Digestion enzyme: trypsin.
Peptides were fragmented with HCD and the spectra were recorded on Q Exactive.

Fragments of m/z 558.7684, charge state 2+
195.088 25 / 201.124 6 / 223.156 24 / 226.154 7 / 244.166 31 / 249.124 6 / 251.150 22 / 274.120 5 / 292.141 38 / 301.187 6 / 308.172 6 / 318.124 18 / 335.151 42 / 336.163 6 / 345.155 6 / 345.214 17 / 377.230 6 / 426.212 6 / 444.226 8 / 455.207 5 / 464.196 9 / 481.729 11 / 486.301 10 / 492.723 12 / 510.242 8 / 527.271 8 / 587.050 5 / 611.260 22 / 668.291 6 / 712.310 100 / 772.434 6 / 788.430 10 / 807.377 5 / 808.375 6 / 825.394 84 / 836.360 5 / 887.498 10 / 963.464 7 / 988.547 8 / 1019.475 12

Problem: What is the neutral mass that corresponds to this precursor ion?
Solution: 1115.522 Da, which is the difference m/z − 1.00728 multiplied by 2.

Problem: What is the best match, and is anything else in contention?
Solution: PGHLTFEC[+57.0215]R
Reliability: secure

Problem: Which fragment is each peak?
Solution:
- 195.088: int GH
- 223.156: int HL-CO
- 249.124: int TF
- 251.150: int HL
- 292.141: b3+
- 308.172: int GHL
- 318.124: y2-NH3+
- 335.151: y2+
- 464.196: y3+
- 481.729: y7++
- 510.242: y8++
- 611.260: y4+
- 712.310: y5+
- 807.377: y6-H2O+
- 808.375: y6-NH3+
- 825.394: y6+
- 1019.475: y8+

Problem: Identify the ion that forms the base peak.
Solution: m/z 712.310: y5+, the last 5 residues (TFECR), charge 1+.

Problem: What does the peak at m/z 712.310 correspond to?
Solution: m/z 712.310 is labelled y5+, which refers to the last 5 residues (TFECR), charge 1+.

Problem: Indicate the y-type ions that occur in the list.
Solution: y2, y3, y4, y5, y6, y7 and y8.